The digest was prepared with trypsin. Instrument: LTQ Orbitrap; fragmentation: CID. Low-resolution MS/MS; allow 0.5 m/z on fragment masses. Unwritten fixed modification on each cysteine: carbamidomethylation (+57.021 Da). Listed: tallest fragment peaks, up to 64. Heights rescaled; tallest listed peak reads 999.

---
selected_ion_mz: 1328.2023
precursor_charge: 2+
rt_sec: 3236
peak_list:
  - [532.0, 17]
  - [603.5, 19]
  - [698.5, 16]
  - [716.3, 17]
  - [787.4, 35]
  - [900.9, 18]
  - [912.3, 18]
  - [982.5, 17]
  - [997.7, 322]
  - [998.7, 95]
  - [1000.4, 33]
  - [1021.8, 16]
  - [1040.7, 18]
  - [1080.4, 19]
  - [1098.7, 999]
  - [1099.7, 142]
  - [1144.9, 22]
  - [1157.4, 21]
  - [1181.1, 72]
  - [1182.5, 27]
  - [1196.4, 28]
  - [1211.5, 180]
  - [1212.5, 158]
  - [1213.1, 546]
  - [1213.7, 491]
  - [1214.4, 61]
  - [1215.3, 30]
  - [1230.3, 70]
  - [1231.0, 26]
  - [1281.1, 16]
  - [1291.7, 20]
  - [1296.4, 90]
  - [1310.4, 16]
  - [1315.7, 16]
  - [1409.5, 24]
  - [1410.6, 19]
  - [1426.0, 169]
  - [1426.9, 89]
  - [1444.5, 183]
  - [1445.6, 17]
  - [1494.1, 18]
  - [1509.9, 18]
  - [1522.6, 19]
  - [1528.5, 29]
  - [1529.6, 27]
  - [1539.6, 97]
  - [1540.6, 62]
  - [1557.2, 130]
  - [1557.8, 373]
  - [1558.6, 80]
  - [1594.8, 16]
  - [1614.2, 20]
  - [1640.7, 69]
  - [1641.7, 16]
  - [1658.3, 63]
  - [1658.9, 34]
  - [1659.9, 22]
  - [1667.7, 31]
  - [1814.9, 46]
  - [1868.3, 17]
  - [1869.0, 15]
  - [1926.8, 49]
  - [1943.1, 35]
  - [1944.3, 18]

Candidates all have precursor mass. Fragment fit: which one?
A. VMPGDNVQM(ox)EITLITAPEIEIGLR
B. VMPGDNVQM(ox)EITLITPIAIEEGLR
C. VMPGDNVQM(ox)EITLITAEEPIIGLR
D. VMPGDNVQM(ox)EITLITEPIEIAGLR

Choice B, VMPGDNVQM(ox)EITLITPIAIEEGLR. Matches among the b and y ions: 13 for A, 18 for B, 13 for C and 13 for D.

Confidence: high, 90%
What each peak is:
mz,ion
1098.7,y10
1213.1,y22²⁺
1557.8,b14
997.7,y9
1444.5,b13
1211.5,y11
1426.0,y13
1099.7,y10+i
1539.6,b14-H2O
998.7,y9+i
1426.9,y13+i
1640.7,b15-H2O
1814.9,y16
787.4,y7
1943.1,y17
1658.9,b15
1659.9,b15+i
1944.3,y17+i
1445.6,b13+i
1869.0,b17